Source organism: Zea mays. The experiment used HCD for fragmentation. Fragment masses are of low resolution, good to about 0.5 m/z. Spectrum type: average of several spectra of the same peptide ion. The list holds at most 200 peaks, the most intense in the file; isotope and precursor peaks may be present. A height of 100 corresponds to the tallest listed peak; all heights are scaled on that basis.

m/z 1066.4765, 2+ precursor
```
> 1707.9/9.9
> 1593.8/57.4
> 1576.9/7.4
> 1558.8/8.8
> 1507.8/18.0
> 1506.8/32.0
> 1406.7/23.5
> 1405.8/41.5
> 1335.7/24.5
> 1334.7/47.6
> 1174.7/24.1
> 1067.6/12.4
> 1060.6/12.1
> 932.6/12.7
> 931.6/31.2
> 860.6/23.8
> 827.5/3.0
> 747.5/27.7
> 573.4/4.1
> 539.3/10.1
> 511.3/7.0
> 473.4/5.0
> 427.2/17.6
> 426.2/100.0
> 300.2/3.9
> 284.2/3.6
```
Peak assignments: 426.2 is b3; 427.2 is b3+i; 511.3 is a4; 539.3 is b4; 747.5 is y6; 860.6 is y7; 931.6 is y8; 932.6 is y8+i; 1060.6 is y9; 1174.7 is y10; 1334.7 is y11; 1335.7 is y11+i; 1405.8 is y12; 1406.7 is y12+i; 1506.8 is y13; 1507.8 is y13+i; 1576.9 is y14-17; 1593.8 is y14
Rank 1: M(ox)DYLSTAC(cam)NEALLDC(cam)LAR (0.99)
PTMs: oxidation on M1, carbamidomethylation on C8 and carbamidomethylation on C15; Formula: C87H142N24O32S3; Calculated mass: 2130.9384 Da; Share of listed intensity explained: 91%; Cleavages seen: 10 of 17